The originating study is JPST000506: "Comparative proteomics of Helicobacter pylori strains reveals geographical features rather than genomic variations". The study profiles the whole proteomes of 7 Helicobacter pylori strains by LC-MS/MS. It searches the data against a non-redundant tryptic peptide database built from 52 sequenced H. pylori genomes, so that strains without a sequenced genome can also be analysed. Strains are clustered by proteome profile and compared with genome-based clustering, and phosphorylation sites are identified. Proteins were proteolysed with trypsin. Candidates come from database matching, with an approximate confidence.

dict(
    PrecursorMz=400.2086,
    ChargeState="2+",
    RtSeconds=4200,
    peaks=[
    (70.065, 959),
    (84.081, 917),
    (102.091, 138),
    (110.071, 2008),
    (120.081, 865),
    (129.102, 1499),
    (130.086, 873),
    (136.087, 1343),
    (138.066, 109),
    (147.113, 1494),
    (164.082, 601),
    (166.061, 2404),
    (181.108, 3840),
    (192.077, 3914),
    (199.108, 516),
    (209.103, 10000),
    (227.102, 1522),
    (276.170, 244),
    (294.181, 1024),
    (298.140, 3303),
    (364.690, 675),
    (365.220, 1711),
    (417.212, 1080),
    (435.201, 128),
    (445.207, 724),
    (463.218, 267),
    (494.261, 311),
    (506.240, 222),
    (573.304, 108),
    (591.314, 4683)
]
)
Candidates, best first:
- AHPEAFK 99%
Modifications: none | Formula: C37H54N10O10 | Error: +0.3 ppm | Intensity explained: 79% | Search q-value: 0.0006
Ions assigned: 70.07 immonium P; 84.08 immonium K-NH3; 110.07 immonium H; 120.08 immonium F; 129.10 y1-H2O; 130.09 y1-NH3; 147.11 y1; 181.11 a2; 199.11 internal-PE-CO; 209.10 b2; 227.10 internal-PE; 276.17 y2-H2O; 294.18 y2; 298.14 internal-PEA; 364.69 y6++; 365.22 y3; 435.20 b4; 445.21 internal-PEAF; 494.26 y4; 506.24 b5; 573.30 y5-H2O; 591.31 y5